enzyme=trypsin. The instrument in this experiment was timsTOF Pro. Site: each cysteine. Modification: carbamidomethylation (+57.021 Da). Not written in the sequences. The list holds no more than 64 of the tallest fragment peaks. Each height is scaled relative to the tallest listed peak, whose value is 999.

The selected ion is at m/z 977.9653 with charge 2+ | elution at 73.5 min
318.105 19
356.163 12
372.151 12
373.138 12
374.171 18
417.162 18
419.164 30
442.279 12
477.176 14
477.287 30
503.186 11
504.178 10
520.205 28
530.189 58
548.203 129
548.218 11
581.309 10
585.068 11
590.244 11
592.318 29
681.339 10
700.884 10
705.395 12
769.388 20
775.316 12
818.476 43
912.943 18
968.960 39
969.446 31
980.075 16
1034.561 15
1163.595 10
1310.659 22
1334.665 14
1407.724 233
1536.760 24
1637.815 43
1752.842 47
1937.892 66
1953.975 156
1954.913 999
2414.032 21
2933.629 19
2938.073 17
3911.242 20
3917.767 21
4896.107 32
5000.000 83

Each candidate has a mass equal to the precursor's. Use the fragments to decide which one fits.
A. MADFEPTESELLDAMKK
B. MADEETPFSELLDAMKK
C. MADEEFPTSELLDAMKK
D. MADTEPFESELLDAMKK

Option: D; peptide: MADTEPFESELLDAMKK.

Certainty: 99%
Fragment annotation:
- 477.287: y4
- 592.318: y5
- 705.395: y6
- 818.476: y7
- 1034.561: y9
- 1163.595: y10
- 1310.659: y11
- 1407.724: y12
- 1536.760: y13
- 1637.815: y14
- 1752.842: y15
- 419.164: b4
- 548.203: b5
- 530.189: b5-H2O
- 520.205: a5
- 968.960: prec-H2O 2+
- 969.446: prec-NH3 2+
- 1954.913: prec
- 356.163: internal EPF-H2O
- 374.171: internal EPF
- 417.162: internal ADTE
- 590.244: internal PFESE